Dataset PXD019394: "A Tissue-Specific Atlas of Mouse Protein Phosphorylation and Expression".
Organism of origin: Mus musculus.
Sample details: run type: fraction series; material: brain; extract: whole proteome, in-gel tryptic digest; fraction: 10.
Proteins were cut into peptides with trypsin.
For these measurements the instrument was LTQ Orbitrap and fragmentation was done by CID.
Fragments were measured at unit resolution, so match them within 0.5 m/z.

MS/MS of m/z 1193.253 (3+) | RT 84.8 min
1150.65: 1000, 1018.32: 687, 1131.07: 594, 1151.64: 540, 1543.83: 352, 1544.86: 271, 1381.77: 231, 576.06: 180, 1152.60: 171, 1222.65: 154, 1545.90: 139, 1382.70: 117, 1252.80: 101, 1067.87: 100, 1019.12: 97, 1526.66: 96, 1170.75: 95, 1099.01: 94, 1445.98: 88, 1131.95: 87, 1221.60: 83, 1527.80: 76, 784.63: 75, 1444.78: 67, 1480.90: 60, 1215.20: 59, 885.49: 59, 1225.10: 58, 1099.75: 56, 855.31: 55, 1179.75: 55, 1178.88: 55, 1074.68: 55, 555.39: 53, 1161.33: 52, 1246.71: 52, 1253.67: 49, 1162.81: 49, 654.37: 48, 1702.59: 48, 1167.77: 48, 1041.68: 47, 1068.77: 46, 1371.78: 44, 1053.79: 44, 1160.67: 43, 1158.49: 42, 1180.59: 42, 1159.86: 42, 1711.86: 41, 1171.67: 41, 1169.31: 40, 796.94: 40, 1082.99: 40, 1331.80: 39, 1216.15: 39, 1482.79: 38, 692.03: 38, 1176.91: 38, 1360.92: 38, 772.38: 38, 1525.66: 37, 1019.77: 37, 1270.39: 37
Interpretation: C(pam)LGELIC(cam)TLNAANVPAGTEVVC(cam)APPTAYIDFAR
How sure: 0.35
Other possibilities: other, probability 0.65
Precursor neutral mass: 3576.737 Da
Fragment matches: 1150.65 y(10), 1018.32 y(19)²⁺, 1151.64 y(10) M+1, 1543.83 b(14), 1544.86 b(14) M+1, 1381.77 y(12), 576.06 y(10)²⁺, 1382.70 y(12) M+1, 1252.80 y(24)²⁺, 1067.87 y(20)²⁺, 1526.66 b(29)-H2O²⁺ or b(14)-NH3, 1099.01 b(21)²⁺, 1221.60 y(11), 1444.78 b(13), 1480.90 y(13), 1074.68 b(9), 1711.86 b(16)